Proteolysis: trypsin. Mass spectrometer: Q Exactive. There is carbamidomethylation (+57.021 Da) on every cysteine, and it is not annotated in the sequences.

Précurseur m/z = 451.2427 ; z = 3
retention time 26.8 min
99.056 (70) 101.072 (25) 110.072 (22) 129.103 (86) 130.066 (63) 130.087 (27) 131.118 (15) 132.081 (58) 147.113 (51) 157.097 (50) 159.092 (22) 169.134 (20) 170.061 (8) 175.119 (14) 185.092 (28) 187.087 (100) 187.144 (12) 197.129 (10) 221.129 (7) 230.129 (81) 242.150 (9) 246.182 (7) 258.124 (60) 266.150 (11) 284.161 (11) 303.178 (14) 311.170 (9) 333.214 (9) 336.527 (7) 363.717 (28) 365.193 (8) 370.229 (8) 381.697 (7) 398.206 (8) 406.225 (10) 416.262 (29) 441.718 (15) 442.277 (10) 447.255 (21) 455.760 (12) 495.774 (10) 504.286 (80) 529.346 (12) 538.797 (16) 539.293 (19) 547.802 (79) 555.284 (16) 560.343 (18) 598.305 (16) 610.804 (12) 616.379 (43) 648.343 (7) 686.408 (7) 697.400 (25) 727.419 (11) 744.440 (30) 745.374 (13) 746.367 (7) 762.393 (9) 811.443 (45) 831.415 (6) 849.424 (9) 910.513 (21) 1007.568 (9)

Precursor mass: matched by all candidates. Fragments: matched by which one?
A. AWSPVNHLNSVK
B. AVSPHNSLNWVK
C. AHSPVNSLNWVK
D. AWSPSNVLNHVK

AWSPVNHLNSVK, candidate A.

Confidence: 0.99
Fragment matches: 110.07 imm H; 129.10 y1-H2O; 130.09 y1-NH3; 147.11 y1; 159.09 imm W; 169.13 int. PV-CO; 185.09 int. SP; 197.13 int. PV; 230.13 a2; 246.18 y2; 258.12 b2; 266.15 int. SPV-H2O; 284.16 int. SPV; 311.17 int. PVN; 333.21 y3; 336.53 y9^3; 365.19 int. NHL; 398.21 int. SPVN; 406.23 y7^2; 447.26 y4; 455.76 y8^2; 495.77 y9-NH3^2; 504.29 y9^2; 538.80 y10-H2O^2; 539.29 y10-NH3^2; 547.80 y10^2; 560.34 y5; 697.40 y6; 811.44 y7; 910.51 y8; 1007.57 y9
Likely also present: GVQSILQR (2+), giving 157.10 b2; 175.12 y1; 303.18 y2; 416.26 y3; 529.35 y4; 616.38 y5; 744.44 y6